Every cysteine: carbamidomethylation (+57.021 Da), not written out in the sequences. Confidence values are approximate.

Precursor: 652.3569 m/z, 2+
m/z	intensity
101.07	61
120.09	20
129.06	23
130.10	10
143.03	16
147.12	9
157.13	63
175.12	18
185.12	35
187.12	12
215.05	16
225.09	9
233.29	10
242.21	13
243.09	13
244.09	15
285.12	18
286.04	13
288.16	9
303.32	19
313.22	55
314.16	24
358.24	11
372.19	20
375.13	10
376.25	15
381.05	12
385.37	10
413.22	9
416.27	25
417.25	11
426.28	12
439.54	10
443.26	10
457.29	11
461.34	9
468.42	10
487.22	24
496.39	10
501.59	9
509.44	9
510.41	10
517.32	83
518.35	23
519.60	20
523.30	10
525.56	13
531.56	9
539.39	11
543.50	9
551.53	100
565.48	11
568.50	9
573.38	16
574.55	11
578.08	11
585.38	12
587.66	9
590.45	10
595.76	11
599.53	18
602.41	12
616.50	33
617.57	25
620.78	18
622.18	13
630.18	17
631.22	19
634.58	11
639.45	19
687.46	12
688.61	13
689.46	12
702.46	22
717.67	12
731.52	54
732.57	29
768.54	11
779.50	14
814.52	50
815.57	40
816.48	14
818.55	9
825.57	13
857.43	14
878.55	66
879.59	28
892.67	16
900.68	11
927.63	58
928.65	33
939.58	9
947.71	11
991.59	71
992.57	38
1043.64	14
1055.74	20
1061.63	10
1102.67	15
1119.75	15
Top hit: ALQLM[Oxidation]DVTLQR
Conf.: 99%
Other candidates: none
Modifications: oxidation on M5 | Cleavages seen: 9 of 10 | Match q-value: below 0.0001 | Taxon: Toxoplasma gondii | Precursor neutral mass: 1302.699 Da | Residues the ladder does not order: A1-L2
Explained peaks:
a2	157.13
y1	175.12
b2	185.12
y2	303.32
b3	313.22
y3	416.27
b4	426.28
y8(2+)	496.39
y4	517.32
y4 iso1	518.35
b5	573.38
y5	616.50
y6	731.52
y6 iso1	732.57
y7	878.55
y7 iso1	879.59
y8	991.59
y8 iso1	992.57
y9	1119.75

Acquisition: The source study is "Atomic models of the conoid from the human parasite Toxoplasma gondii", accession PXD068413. Sample organism: Toxoplasma gondii. Digestion was done with trypsin. These spectra were measured on Orbitrap Eclipse. Expect fragment mass errors of up to 0.5 m/z.